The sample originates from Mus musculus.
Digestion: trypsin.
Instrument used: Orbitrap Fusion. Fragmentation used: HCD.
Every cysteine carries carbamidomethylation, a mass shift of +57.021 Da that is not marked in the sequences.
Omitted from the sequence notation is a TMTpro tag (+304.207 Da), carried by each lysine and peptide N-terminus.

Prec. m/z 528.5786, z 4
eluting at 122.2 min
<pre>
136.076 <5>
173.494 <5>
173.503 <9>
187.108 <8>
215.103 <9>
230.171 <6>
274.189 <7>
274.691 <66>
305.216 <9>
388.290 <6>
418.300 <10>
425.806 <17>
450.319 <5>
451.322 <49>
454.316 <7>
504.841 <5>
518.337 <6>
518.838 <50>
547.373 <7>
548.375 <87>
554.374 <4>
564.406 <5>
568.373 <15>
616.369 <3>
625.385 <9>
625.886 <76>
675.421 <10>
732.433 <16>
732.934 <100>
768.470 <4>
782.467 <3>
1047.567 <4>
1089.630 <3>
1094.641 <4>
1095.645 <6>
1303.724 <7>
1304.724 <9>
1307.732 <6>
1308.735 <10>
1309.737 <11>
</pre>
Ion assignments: y1 (451.322); y2 (548.375); y2++ (274.691); b1 (418.300); b2++ (425.806); b3++ (454.316); b4++ (518.838); b5++ (568.373); b6++ (625.886); b7++ (675.421); b8++ (732.934); b9++ (782.467); int VD-CO (187.108); int VD (215.103); intact tag (305.216)
Proposed peptide: IKGEVDVDVPK
Confidence in the match: 99%
PTMs: only the fixed ones
Elemental formula: C77[13C]21H166N16[15N]6O27
Theoretical neutral mass: 2110.2819 Da
Precursor mass error: +1.6 ppm
Cleavages seen: 10 of 10
Neutral mass: 2110.285 Da
Stretches of unproven order: none